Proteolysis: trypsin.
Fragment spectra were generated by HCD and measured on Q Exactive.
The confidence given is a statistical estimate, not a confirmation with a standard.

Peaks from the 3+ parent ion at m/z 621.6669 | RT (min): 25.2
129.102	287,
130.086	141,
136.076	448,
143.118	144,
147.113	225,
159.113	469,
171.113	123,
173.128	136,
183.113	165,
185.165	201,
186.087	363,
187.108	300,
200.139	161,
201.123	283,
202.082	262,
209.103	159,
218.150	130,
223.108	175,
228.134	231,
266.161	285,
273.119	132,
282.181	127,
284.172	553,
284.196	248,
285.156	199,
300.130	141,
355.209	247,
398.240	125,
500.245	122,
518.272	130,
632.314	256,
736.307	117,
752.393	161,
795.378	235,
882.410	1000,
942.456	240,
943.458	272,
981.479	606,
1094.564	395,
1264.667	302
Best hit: VSNANLGLLVSYNYAHK, probability 0.99
Modifications: none; Formula: C84H131N23O25; Monoisotopic mass: 1861.9686 Da; Mass error: +5.5 ppm; Share of listed intensity explained: 81%; Backbone bonds with an ion: 11 of 16; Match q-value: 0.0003; Order taken from the database: V1-S2, N3-L6, G7-L8
Peak identities: 882.410 is y7, 981.479 is y8, 284.172 is y2, 159.113 is a2, 136.076 is Imm-Y, 1094.564 is y9, 186.087 is internal NA, 1264.667 is y11, 187.108 is b2, 129.102 is y1-18, 266.161 is y2-18, 202.082 is internal SN, 632.314 is y5, 284.196 is internal LGL, 355.209 is y3, 795.378 is y6, 228.134 is internal NL, 147.113 is y1, 285.156 is internal NLG, 200.139 is internal NL-28, 752.393 is b8-17, 209.103 is internal AH, 143.118 is internal LG-28, 130.086 is y1-17, 300.130 is internal NAN, 273.119 is internal SNA, 518.272 is y4, 398.240 is internal NLGL, 171.113 is internal LG